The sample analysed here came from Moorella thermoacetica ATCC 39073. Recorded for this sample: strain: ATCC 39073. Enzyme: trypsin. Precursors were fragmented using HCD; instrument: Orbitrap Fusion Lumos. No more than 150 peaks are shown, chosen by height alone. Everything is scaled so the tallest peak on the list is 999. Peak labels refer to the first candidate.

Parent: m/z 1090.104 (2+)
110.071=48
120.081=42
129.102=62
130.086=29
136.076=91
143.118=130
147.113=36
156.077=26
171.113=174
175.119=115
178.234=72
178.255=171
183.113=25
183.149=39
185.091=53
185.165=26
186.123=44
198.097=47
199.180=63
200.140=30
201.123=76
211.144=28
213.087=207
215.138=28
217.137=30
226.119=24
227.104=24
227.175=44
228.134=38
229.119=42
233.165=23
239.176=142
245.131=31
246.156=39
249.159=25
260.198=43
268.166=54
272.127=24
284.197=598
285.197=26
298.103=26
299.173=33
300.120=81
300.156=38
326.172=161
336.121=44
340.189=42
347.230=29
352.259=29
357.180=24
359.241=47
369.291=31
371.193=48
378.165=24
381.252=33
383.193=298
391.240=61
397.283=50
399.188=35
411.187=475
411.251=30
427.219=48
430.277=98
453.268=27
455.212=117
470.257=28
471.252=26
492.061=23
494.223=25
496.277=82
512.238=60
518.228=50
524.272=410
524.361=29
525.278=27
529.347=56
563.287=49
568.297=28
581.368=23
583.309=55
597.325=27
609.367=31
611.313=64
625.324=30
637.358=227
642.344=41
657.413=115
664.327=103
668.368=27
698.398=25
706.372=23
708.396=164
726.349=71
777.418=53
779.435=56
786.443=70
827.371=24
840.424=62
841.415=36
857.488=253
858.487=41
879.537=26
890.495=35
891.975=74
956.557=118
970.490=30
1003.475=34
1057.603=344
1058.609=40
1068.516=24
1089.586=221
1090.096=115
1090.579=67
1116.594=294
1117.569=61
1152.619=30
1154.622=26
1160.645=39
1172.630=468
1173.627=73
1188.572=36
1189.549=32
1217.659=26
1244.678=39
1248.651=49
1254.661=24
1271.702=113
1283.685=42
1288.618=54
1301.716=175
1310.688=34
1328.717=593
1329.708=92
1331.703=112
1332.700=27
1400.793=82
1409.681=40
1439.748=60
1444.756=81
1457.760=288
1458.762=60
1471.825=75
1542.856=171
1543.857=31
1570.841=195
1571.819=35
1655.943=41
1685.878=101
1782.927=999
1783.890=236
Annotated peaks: a2 143.118, b2 171.113, y1 175.119, internal-TV-H2O 183.113, internal-LP-CO 183.149, internal-PD-CO 185.091, internal-LL-CO 199.180, internal-QV-CO 200.140, internal-TV 201.123, internal-LP 211.144, internal-PD 213.087, internal-LL 227.175, internal-QV 228.134, internal-DL 229.119, y2 246.156, internal-GVD 272.127, b3 284.197, internal-QVA 299.173, internal-LEG 300.156, internal-LPD 326.172, internal-EQV 357.180, y3 359.241, b4 397.283, y4 430.277, internal-PDLE 455.212, internal-PDLEG 512.238, y5 529.347, a6 581.368, b6 609.367, y6 657.413, y15-NH3 2+ 777.418, y7 786.443, y8 857.488, y8 isotope 858.487, b9-H2O 890.495, y17 2+ 891.975, y9 956.557, y10 1057.603, y10 isotope 1058.609, y11-H2O 1154.622, y11 1172.630, y11 isotope 1173.627, y12-NH3 1254.661, y12 1271.702, y13 1328.717, y14-H2O 1439.748, y14 1457.760, y14 isotope 1458.762, y15 1570.841, y16 1685.878, y17 1782.927
Proposed peptides: {"GLLLPDLEGVDTVAEQVAIAR": "very strong"}
Chemical formula: C96H163N25O32; Theoretical neutral mass: 2178.1896 Da; Intensity explained: 49%; Backbone bonds with an ion: 19 of 20; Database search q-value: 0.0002; Neutral mass: 2178.193 Da